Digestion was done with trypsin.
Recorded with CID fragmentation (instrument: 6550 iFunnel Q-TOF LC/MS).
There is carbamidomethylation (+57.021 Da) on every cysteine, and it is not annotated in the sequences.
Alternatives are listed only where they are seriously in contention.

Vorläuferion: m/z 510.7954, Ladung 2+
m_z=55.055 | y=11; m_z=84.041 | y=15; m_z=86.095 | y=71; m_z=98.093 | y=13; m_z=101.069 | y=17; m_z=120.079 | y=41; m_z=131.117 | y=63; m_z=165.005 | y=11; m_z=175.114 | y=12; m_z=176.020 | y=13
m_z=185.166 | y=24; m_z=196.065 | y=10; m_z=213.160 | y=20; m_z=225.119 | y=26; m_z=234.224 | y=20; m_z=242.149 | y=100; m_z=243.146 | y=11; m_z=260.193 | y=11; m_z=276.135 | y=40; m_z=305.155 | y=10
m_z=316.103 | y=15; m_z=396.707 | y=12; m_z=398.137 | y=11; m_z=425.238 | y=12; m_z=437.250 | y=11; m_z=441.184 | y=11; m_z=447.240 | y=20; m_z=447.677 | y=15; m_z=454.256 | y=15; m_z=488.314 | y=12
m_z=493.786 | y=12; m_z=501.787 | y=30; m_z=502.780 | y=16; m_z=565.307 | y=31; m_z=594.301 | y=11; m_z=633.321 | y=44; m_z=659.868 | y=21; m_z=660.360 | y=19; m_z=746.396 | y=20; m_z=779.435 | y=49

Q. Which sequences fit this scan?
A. LQTLQYVR (secure)

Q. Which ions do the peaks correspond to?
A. 437.25: y3 +YVR, 565.31: y4 +Q, 779.44: y6 +TL, 454.26: y7++ +Q, 242.15: b2 +LQ, 501.79: parent-H2O++, 86.10: immonium L/I, 101.07: immonium Q

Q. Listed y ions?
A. y3, y4, y6 and y7.